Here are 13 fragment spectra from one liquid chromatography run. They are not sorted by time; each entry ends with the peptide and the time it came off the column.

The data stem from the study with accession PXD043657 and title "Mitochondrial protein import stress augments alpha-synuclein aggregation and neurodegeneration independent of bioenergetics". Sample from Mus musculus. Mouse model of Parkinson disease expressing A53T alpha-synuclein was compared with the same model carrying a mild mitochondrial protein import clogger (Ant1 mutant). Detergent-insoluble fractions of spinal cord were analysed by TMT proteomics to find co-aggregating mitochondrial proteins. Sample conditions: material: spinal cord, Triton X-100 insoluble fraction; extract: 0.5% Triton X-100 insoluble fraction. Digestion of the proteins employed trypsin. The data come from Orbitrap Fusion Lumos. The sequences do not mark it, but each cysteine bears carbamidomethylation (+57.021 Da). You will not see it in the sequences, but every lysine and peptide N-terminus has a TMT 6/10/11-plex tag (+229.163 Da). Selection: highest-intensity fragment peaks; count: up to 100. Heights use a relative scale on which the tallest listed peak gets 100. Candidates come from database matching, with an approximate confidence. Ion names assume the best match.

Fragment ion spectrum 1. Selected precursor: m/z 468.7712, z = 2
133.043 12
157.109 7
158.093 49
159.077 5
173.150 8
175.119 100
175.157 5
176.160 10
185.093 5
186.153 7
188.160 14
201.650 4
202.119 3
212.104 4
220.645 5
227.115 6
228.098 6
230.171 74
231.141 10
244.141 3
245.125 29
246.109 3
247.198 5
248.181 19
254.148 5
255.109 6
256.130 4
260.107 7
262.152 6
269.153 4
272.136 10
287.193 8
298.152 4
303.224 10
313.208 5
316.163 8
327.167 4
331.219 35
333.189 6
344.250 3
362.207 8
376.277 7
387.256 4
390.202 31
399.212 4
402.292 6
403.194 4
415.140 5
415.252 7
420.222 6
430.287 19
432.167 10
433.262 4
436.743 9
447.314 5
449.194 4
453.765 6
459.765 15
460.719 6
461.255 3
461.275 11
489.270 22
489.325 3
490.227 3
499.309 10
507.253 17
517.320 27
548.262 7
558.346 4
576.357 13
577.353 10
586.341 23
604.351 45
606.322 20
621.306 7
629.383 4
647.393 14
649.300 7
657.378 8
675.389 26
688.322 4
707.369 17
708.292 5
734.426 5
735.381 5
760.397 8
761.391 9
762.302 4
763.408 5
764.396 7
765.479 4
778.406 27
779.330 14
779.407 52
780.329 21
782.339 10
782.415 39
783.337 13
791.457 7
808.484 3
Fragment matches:
175.119 y1 +R
262.152 y2 +S
333.189 y3 +A
420.222 y4 +S
507.253 y5 +S
606.322 y6 +V
331.219 b1 +T
430.287 b2 +V
517.320 b3 +S
604.351 b4 +S
675.389 b5 +A
157.109 y1-H2O
158.093 y1-NH3
244.141 y2-H2O
245.125 y2-NH3
316.163 y3-NH3
403.194 y4-NH3
490.227 y5-NH3
499.309 b3-H2O
586.341 b4-H2O
657.378 b5-H2O
303.224 a1
402.292 a2
489.325 a3
576.357 a4
647.393 a5
459.765 prec-H2O++
228.098 internal-SSA-H2O
246.109 internal-SSA
230.171 cleaved tag
Match: TVSSASR, probability 99%
RT (min): 12.6

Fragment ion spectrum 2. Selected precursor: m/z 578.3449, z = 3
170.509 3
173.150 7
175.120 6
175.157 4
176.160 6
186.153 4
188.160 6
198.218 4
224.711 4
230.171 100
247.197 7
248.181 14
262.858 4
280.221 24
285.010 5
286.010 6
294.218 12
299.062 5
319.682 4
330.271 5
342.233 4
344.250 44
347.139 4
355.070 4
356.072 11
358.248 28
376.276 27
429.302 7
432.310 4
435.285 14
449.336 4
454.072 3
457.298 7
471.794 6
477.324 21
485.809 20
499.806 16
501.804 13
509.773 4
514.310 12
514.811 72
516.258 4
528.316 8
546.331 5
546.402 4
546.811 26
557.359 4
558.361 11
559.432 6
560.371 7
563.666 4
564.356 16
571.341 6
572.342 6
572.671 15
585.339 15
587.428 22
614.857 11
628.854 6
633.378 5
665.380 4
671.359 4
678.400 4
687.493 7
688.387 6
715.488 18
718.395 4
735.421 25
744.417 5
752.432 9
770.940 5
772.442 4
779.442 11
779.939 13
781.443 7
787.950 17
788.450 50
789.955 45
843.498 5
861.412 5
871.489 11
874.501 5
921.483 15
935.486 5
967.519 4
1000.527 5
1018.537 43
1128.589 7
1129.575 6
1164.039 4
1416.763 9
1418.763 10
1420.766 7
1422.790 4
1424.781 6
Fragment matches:
376.276 y1 +K
477.324 y2 +T
564.356 y3 +S
678.400 y4 +N
735.421 y5 +G
921.483 y7 +GE
1018.537 y8 +P
509.773 y8++
587.428 b1 +K
294.218 b1++
715.488 b2 +Q
358.248 b2++
435.285 b4++ +PG
499.806 b5++ +E
528.316 b6++ +G
585.339 b7++ +N
628.854 b8++ +S
718.395 y5-NH3
1000.527 y8-H2O
1128.589 y9-H2O
1129.575 y9-NH3
559.432 a1
687.493 a2
572.342 prec-H2O+++
572.671 prec-NH3+++
230.171 cleaved tag
Match: KQPGEGNSTK, probability 99%
RT (min): 27.6

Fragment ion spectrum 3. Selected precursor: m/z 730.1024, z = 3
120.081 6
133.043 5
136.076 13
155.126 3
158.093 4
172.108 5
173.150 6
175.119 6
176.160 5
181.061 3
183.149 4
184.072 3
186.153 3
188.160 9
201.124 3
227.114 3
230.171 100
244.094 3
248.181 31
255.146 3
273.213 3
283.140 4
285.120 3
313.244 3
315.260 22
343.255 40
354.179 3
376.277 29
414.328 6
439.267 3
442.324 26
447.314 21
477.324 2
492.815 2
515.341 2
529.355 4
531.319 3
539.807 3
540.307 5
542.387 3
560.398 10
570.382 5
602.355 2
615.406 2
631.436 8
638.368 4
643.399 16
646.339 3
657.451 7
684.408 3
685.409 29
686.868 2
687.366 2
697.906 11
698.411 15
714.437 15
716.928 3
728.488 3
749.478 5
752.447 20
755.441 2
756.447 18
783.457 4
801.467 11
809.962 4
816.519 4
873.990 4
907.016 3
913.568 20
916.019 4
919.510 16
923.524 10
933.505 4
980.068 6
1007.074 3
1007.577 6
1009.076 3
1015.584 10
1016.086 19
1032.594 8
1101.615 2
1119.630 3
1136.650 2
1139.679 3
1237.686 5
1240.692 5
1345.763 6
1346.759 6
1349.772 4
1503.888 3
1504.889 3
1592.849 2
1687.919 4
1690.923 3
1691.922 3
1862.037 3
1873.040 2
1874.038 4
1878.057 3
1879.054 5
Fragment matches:
376.277 y1 +K
447.314 y2 +A
560.398 y3 +L
631.436 y4 +A
816.519 y6 +GQ
913.568 y7 +P
716.928 y11++
1503.888 y12 +A
752.447 y12++
809.962 y13++ +D
540.307 y13+++
873.990 y14++ +Q
923.524 y15++ +V
343.255 b1 +L
442.324 b2 +V
570.382 b3 +Q
685.409 b4 +D
756.447 b5 +A
919.510 b6 +Y
1032.594 b7 +L
1119.630 b8 +S
638.368 b9++ +R
907.016 b15++
1139.679 y9-NH3
1101.615 b8-H2O
315.260 a1
414.328 a2
542.387 a3
201.124 internal-LS
244.094 internal-QD
283.140 internal-PGQ
354.179 internal-PGQA
136.076 immonium Y
230.171 cleaved tag
1504.889 y12 M+1
Match: LVQDAYLSRPGQALAK, probability 99%
RT (min): 82.7

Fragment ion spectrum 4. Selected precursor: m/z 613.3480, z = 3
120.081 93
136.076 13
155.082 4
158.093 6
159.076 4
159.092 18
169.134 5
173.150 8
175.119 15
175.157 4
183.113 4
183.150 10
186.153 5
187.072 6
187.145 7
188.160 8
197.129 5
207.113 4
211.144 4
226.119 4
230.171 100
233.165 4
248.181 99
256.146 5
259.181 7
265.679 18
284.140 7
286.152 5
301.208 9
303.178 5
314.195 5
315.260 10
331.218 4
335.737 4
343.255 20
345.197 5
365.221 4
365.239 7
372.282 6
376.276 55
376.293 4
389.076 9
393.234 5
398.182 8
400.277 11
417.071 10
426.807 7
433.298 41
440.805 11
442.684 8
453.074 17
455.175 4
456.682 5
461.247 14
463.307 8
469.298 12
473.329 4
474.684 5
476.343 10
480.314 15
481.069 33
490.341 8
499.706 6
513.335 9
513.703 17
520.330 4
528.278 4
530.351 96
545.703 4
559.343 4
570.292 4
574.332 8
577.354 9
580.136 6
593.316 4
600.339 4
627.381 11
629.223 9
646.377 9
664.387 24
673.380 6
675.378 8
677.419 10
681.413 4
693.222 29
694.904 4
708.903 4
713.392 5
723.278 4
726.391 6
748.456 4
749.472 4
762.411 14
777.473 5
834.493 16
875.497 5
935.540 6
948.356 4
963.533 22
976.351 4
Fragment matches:
175.119 y1 +R
303.178 y2 +Q
461.247 y4 +SA
574.332 y5 +I
675.378 y6 +T
762.411 y7 +S
875.497 y8 +L
343.255 b1 +L
577.354 b3 +FS
664.387 b4 +S
777.473 b5 +L
834.493 b6 +G
963.533 b7 +E
158.093 y1-NH3
286.152 y2-NH3
559.343 b3-H2O
646.377 b4-H2O
315.260 a1
749.472 a5
935.540 a7
120.081 immonium F
230.171 cleaved tag
Match: LFSSLGELSTISAQR, probability 99%
RT (min): 107.8

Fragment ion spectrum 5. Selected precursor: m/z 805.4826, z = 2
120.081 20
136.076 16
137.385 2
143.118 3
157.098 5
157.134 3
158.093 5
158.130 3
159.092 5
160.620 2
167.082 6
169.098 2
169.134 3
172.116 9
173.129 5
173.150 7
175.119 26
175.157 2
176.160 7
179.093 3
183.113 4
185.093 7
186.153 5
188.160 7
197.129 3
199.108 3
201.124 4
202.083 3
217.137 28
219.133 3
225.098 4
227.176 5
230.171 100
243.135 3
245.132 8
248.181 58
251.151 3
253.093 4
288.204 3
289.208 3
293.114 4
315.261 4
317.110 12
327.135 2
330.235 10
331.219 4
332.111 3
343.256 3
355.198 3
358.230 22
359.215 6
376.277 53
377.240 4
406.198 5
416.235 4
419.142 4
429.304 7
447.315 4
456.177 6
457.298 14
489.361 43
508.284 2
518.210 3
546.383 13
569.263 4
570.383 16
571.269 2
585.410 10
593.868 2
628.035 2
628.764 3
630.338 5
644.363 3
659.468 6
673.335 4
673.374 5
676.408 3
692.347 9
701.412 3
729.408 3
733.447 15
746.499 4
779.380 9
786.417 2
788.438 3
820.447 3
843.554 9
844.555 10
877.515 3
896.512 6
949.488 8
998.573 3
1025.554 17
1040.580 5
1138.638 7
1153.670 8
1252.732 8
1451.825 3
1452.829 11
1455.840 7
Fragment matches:
175.119 y1 +R
288.204 y2 +I
585.410 y5 +LLA
877.515 y7 +YE
1040.580 y8 +Y
1153.670 y9 +L
1252.732 y10 +V
358.230 b1 +Q
457.298 b2 +V
570.383 b3 +L
733.447 b4 +Y
896.512 b5 +Y
1025.554 b6 +E
1138.638 b7 +L
158.093 y1-NH3
330.235 a1
429.304 a2
406.198 internal-YEL
456.177 internal-YYE
569.263 internal-LYYE
136.076 immonium Y
230.171 cleaved tag
Match: QVLYYELLAIR, probability 99%
RT (min): 117.4

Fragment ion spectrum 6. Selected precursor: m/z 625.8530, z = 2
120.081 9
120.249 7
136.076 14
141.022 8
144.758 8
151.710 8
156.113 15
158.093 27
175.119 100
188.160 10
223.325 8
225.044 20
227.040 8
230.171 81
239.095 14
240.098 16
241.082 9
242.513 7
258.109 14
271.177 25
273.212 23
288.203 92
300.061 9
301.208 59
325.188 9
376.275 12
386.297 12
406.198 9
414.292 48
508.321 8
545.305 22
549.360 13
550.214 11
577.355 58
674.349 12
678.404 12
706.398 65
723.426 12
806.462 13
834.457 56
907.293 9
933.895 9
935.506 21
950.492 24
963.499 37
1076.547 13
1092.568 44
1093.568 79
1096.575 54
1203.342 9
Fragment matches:
175.119 y1 +R
288.203 y2 +I
545.305 y4 +QE
674.349 y5 +E
950.492 y7 +LY
301.208 b1 +A
414.292 b2 +L
577.355 b3 +Y
706.398 b4 +E
834.457 b5 +Q
963.499 b6 +E
158.093 y1-NH3
271.177 y2-NH3
273.212 a1
386.297 a2
549.360 a3
678.404 a4
806.462 a5
935.506 a6
240.098 internal-EQ-H2O
258.109 internal-EQ
406.198 internal-LYE
550.214 internal-YEQE
136.076 immonium Y
230.171 cleaved tag
Match: ALYEQEIR, probability 99%
RT (min): 106.1

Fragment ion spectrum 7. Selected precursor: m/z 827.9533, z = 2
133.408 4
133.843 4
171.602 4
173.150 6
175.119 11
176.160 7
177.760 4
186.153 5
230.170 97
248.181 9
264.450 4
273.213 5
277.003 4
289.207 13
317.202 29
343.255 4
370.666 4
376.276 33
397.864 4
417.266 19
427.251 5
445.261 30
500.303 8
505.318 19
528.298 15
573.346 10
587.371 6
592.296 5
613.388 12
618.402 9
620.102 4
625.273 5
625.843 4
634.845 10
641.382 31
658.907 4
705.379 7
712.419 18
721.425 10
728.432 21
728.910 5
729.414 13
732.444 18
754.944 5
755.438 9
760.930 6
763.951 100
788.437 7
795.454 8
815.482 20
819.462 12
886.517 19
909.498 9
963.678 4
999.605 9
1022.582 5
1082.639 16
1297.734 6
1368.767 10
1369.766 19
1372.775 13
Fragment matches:
376.276 y1 +K
505.318 y2 +E
618.402 y3 +I
732.444 y4 +N
317.202 b1 +S
445.261 b2 +Q
592.296 b3 +M(ox)
705.379 b4 +L
815.482 y5-CH4SO
886.517 y6-CH4SO
999.605 y7-CH4SO
427.251 b2-H2O
528.298 b3-CH4SO
641.382 b4-CH4SO
712.419 b5-CH4SO
289.207 a1
417.266 a2
230.170 cleaved tag
Match: SQM(ox)LAM(ox)NIEK, probability 99%
RT (min): 67.5

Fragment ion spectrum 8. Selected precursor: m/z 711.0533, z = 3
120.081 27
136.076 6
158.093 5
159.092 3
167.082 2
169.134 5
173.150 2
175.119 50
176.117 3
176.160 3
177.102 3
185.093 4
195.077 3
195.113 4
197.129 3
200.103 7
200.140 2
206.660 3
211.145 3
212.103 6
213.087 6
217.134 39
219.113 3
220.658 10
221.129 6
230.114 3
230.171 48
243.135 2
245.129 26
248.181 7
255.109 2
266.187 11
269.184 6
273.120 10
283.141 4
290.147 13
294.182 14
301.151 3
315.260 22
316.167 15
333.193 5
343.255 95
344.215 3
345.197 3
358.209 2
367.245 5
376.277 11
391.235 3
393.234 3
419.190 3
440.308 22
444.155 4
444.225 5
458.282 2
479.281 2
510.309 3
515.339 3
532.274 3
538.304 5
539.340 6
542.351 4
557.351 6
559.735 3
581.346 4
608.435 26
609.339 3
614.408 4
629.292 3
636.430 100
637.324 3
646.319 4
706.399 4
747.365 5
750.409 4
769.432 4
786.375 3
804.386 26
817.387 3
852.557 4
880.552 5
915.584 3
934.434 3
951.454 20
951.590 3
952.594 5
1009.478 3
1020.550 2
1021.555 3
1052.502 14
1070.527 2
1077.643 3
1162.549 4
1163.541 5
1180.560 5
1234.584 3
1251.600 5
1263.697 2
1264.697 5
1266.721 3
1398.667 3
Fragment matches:
175.119 y1 +R
290.147 y2 +D
419.190 y3 +E
532.274 y4 +L
646.319 y5 +N
747.365 y6 +T
804.386 y7 +G
951.454 y8 +F
1052.502 y9 +T
1180.560 y10 +Q
1251.600 y11 +A
1398.667 y12 +F
343.255 b1 +L
440.308 b2 +P
636.430 b4 +PV
880.552 b6 +PF
951.590 b7 +A
158.093 y1-NH3
273.120 y2-NH3
629.292 y5-NH3
786.375 y7-H2O
934.434 y8-NH3
1162.549 y10-H2O
1163.541 y10-NH3
1234.584 y11-NH3
315.260 a1
608.435 a4
852.557 a6
169.134 internal-PV-CO
195.113 internal-PP
197.129 internal-PV
200.103 internal-AQ
212.103 internal-QT-H2O
217.134 internal-PF-CO
219.113 internal-FA
230.114 internal-QT
243.135 internal-LE
245.129 internal-PF
283.141 internal-AQT-H2O
294.182 internal-PPV
301.151 internal-AQT
316.167 internal-PFA
391.235 internal-PPVP
444.225 internal-PFAQ
538.304 internal-PPVPF
609.339 internal-PPVPFA
120.081 immonium F
230.171 cleaved tag
Match: LPPVPFAQTFGTNLEDR, probability 99%
RT (min): 114.2

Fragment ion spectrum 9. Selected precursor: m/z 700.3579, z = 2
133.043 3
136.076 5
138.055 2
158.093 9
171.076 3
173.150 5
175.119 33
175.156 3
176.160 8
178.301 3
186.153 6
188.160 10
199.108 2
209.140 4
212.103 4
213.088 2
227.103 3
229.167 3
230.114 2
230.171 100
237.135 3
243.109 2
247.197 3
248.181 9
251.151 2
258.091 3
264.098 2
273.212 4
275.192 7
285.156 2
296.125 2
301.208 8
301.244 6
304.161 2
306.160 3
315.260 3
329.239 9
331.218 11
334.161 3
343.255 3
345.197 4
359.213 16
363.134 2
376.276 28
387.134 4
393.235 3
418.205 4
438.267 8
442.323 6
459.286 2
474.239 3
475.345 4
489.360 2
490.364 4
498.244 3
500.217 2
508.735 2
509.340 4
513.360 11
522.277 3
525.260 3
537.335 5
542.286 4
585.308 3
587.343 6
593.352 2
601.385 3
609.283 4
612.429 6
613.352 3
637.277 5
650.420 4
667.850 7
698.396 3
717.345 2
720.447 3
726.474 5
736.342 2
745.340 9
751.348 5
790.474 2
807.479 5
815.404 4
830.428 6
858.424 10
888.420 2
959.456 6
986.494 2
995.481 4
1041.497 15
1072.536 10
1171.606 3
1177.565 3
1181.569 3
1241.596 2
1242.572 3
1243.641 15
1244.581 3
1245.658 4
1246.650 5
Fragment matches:
175.119 y1 +R
306.160 y2 +M
542.286 y4 +HV
815.404 y6 +CI
1041.497 y8 +PE
359.213 b1 +E
585.308 b3 +PE
745.340 b4 +C
858.424 b5 +I
995.481 b6 +H
498.244 b6++
158.093 y1-NH3
525.260 y4-NH3
331.218 a1
717.345 a4
830.428 a5
387.134 internal-PEC
500.217 internal-PECI
637.277 internal-PECIH
736.342 internal-PECIHV
133.043 immonium C(cam)
230.171 cleaved tag
Match: EPECIHVMR, probability 99%
Further peaks fit a co-eluting peptide: VLAVNQENER (2+), giving y2 304.161, y3 418.205, b2 442.323, b3 513.360, b4 612.429, b5 726.474, y7 888.420, y8 959.456, y9 1072.536
RT (min): 50.5

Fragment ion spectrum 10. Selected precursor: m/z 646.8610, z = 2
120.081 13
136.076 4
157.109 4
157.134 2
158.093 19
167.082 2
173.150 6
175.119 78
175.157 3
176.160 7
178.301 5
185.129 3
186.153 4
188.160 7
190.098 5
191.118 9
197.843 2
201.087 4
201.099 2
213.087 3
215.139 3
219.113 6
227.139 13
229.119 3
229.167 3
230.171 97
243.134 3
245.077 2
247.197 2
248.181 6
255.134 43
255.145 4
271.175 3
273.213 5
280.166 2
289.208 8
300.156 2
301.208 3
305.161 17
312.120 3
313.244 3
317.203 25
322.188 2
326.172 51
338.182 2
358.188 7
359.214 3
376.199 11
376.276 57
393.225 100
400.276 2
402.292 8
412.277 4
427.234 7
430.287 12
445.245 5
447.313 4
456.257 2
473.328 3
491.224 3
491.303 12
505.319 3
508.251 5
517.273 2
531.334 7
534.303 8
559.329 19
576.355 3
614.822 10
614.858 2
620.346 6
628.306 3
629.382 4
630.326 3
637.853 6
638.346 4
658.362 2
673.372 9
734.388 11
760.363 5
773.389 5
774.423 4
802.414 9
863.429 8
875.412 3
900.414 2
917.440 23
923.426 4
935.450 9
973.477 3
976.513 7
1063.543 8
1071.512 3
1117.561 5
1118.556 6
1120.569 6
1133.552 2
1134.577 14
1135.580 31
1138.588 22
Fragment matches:
376.276 y1 +K
491.303 y2 +D
620.346 y3 +E
734.388 y4 +N
863.429 y5 +E
976.513 y6 +L
317.203 b1 +S
430.287 b2 +L
559.329 b3 +E
673.372 b4 +N
802.414 b5 +E
917.440 b6 +D
412.277 b2-H2O
900.414 b6-NH3
289.208 a1
402.292 a2
531.334 a3
774.423 a5
637.853 prec-H2O++
638.346 prec-NH3++
230.171 cleaved tag
Match: SLENEDK, probability 99%
RT (min): 42.8

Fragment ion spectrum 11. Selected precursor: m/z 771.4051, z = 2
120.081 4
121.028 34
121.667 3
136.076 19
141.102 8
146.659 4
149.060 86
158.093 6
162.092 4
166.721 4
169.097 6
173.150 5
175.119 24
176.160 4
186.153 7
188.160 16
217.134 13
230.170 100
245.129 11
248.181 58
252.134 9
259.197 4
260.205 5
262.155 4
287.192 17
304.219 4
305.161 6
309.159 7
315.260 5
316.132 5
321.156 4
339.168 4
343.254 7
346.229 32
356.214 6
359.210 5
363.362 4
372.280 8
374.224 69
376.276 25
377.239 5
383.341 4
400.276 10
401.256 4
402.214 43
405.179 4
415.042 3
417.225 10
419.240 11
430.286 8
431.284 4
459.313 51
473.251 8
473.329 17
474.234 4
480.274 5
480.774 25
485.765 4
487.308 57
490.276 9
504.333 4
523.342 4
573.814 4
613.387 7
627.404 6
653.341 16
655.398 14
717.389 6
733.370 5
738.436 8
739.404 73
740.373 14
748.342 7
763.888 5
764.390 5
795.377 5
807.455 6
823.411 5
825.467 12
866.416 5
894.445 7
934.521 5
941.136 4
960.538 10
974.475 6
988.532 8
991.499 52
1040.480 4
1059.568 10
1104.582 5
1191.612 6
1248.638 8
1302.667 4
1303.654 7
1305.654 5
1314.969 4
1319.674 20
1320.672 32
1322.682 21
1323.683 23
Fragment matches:
175.119 y1 +R
419.240 y3 +PF
490.276 y4 +A
653.341 y5 +Y
740.373 y6 +S
287.192 b1 +G
374.224 b2 +S
487.308 b3 +I
655.398 b5 +PA
158.093 y1-NH3
305.161 y2-NH3
402.214 y3-NH3
473.251 y4-NH3
823.411 y7-CH4SO
894.445 y8-CH4SO
991.499 y9-CH4SO
1104.582 y10-CH4SO
1191.612 y11-CH4SO
356.214 b2-H2O
738.436 b6-CH4SO
825.467 b7-CH4SO
988.532 b8-CH4SO
1059.568 b9-CH4SO
259.197 a1
346.229 a2
459.313 a3
627.404 a5
739.404 prec-CH4SO++
316.132 internal-PAM(ox)
120.081 immonium F
136.076 immonium Y
230.170 cleaved tag
Match: GSIPAM(ox)SYAPFR, probability 99%
RT (min): 72.7

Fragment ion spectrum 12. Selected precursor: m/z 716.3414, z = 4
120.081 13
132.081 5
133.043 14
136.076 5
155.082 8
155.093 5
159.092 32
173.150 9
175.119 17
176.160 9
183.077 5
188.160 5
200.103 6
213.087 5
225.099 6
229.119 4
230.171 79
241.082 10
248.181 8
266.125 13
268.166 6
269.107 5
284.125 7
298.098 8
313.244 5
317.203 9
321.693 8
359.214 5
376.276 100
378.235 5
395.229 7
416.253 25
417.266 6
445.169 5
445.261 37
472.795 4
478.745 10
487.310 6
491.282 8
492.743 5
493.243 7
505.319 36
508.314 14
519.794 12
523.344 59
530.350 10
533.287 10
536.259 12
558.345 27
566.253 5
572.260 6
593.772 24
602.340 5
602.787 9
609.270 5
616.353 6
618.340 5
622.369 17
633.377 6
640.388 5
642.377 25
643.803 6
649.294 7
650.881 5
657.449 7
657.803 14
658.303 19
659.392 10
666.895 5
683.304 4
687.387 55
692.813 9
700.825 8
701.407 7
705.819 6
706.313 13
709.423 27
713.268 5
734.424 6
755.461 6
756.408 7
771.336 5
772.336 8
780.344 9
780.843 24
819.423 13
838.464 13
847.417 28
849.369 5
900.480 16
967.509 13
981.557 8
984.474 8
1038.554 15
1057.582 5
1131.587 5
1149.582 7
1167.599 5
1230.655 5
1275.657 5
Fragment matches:
376.276 y1 +K
523.344 y2 +F
709.423 y3 +W
838.464 y4 +E
967.509 y5 +E
1038.554 y6 +A
317.203 b1 +S
445.261 b2 +Q
558.345 b3 +L
687.387 b4 +E
847.417 b5 +C
984.474 b6 +H
492.743 b6++
536.259 b7++ +S
593.772 b8++ +D
657.803 b9++ +Q
780.344 b11++ +NM
566.253 b12+++ +H
1149.582 y7-NH3
649.294 b9-NH3++
705.819 b10-H2O++
706.313 b10-NH3++
771.336 b11-H2O++
417.266 a2
530.350 a3
659.392 a4
819.423 a5
200.103 internal-QA
225.099 internal-HS
266.125 internal-HQ
269.107 internal-MH
298.098 internal-CH
445.169 internal-EEW
120.081 immonium F
133.043 immonium C(cam)
159.092 immonium W
230.171 cleaved tag
658.303 b9++ M+1
Match: SQLECHSDQNMHQAEEWFK, probability 99%
RT (min): 85.0

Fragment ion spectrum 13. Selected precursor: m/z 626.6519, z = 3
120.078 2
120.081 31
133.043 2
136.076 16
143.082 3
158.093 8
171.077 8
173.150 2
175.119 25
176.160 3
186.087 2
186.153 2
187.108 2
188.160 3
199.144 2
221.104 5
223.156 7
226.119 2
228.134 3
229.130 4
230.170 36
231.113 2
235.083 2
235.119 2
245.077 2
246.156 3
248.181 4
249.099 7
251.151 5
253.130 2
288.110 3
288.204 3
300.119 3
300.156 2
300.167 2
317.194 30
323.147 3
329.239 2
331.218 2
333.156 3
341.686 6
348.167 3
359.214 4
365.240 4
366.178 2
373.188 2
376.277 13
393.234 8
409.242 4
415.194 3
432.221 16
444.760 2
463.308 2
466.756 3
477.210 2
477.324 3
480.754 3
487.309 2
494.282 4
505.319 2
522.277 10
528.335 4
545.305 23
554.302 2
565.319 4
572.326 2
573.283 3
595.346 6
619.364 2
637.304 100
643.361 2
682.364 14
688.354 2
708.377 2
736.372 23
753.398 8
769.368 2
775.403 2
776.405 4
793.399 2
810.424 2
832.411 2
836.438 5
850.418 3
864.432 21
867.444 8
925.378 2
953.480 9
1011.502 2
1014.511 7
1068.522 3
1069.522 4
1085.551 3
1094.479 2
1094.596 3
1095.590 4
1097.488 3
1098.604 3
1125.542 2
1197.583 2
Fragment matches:
175.119 y1 +R
246.156 y2 +A
317.194 y3 +A
432.221 y4 +D
545.305 y5 +L
682.364 y6 +H
341.686 y6++
810.424 y7 +Q
867.444 y8 +G
1014.511 y9 +F
393.234 b1 +Y
522.277 b2 +E
637.304 b3 +D
736.372 b4 +V
864.432 b5 +Q
1011.502 b6 +F
1068.522 b7 +G
158.093 y1-NH3
229.130 y2-NH3
300.167 y3-NH3
415.194 y4-NH3
793.399 y7-NH3
850.418 y8-NH3
1125.542 y10-NH3
365.240 a1
494.282 a2
708.377 a4
836.438 a5
143.082 internal-AA
186.087 internal-GQ
223.156 internal-HL-CO
228.134 internal-VQ
245.077 internal-ED
251.151 internal-HL
300.156 internal-LDA
323.147 internal-GQH
333.156 internal-QFG
366.178 internal-HLD
120.081 immonium F
136.076 immonium Y
230.170 cleaved tag
Match: YEDVQFGQHLDAAR, probability 99%
RT (min): 75.5